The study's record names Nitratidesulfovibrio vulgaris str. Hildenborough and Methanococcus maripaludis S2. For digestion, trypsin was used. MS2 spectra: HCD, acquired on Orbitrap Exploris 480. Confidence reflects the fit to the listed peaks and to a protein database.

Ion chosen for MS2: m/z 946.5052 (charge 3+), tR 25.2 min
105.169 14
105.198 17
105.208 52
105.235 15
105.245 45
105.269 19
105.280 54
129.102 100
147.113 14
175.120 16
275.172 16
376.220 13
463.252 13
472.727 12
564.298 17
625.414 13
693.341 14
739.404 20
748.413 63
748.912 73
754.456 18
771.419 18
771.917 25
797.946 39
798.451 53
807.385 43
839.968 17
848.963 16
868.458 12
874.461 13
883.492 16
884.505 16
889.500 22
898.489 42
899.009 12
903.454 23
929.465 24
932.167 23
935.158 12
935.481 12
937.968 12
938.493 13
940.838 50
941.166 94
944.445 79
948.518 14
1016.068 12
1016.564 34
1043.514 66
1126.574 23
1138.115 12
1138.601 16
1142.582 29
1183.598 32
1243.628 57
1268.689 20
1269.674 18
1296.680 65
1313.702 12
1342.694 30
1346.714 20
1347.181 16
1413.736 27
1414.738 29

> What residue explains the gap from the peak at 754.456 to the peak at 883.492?
The step is 129.036; glutamate (E) has residue mass 129.043 and matches it.

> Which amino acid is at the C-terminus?
Lysine, i.e. K.

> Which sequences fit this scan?
LRELLEENEGIKAVTVVHNETSTGAK
Probability correct: 0.99
Other candidates: n/a

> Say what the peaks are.
129.102 is y1-H2O | 147.113 is y1 | 275.172 is y3 | 376.220 is y4 | 463.252 is y5 | 472.727 is y9++ | 564.298 is y6 | 693.341 is y7 | 739.404 is b13-H2O++ | 748.413 is b13++ | 748.912 is b13++ isotope | 754.456 is b6 | 771.419 is y15++ | 771.917 is y15++ isotope | 797.946 is b14++ | 798.451 is b14++ isotope | 807.385 is y8 | 883.492 is b7 | 889.500 is b16-NH3++ | 940.838 is p-NH3+++ | 941.166 is p-NH3+++ isotope | 944.445 is y9 | 1016.068 is b18++ | 1043.514 is y10 | 1126.574 is b9 | 1142.582 is y11 | 1183.598 is b10 | 1243.628 is y12 | 1268.689 is a11 | 1296.680 is b11 | 1342.694 is y13 | 1413.736 is y14 | 1414.738 is y14 isotope

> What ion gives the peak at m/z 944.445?
That peak, m/z 944.445, is y9: the last 9 residues (HNETSTGAK), charge 1+.

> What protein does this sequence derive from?
Aspartate aminotransferase (aspC, Q6M080, Methanococcus maripaludis), residues 123 to 148.

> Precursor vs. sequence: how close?
The theoretical m/z is 946.5050, which gives an error of +0.3 ppm.